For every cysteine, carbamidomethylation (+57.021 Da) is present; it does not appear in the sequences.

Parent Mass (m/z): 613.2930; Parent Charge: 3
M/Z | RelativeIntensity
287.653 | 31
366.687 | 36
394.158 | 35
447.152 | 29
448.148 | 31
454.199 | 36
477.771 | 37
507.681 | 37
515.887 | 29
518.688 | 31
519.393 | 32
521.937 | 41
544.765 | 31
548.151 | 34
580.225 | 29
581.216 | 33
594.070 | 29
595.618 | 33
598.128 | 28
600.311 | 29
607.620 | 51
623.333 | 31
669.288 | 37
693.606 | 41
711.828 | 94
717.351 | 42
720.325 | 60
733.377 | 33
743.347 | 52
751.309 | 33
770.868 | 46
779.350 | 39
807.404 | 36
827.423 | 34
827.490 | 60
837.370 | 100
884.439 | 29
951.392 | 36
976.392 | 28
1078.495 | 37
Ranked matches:
1. ADLVHSHIQSNELCSK [45%]
2. anything else [55%]
Observed mass: 1836.857 Da
Labelled peaks: y7 = 837.370 | y12(2+) = 720.325 | y12-NH3(2+) = 711.828 | p-NH3(3+) = 607.620

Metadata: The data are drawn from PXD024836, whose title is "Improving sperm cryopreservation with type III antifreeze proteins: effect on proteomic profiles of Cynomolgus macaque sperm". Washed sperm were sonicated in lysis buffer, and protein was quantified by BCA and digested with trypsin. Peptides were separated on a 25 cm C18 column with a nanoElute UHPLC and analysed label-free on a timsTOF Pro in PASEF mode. Sample details: organism: Macaca fascicularis; material: sperm. enzyme=trypsin. The experiment used timsTOF Pro as its mass spectrometer.